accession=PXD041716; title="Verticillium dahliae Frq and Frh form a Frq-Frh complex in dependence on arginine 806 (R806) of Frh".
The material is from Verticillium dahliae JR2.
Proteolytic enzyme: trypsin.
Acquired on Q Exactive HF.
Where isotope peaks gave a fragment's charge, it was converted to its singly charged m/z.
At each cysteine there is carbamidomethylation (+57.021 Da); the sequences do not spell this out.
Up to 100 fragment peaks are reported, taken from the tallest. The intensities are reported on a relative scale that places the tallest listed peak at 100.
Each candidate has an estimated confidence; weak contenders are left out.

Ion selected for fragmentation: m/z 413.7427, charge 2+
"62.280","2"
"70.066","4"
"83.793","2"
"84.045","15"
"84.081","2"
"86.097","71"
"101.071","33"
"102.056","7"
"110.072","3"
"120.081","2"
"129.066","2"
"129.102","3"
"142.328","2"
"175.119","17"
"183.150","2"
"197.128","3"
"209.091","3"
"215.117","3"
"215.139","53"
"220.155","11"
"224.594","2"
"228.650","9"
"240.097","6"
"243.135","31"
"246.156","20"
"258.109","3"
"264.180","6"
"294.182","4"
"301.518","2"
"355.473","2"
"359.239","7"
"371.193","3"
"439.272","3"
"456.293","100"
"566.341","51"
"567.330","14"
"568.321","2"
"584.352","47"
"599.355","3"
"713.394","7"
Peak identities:
- 175.119: y1 +R
- 246.156: y2 +A
- 359.239: y3 +I
- 456.293: y4 +P
- 228.650: y4++
- 584.352: y5 +Q
- 713.394: y6 +E
- 243.135: b2 +LE
- 371.193: b3 +Q
- 567.330: y5-NH3
- 215.139: a2
- 240.097: internal EQ-H2O
- 258.109: internal EQ
- 70.066: Imm-P
- 84.045: Imm-E-H2O
- 86.097: Imm-L/I
- 101.071: Imm-Q
- 102.056: Imm-E
Candidate: LEQPIAR
Probability: 0.99
Theoretical neutral mass: 825.4709 Da | Backbone bonds with an ion: 6 of 6 | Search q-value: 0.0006 | Peptide ends: one end was not made by the enzyme | Residues whose order the peaks leave open: none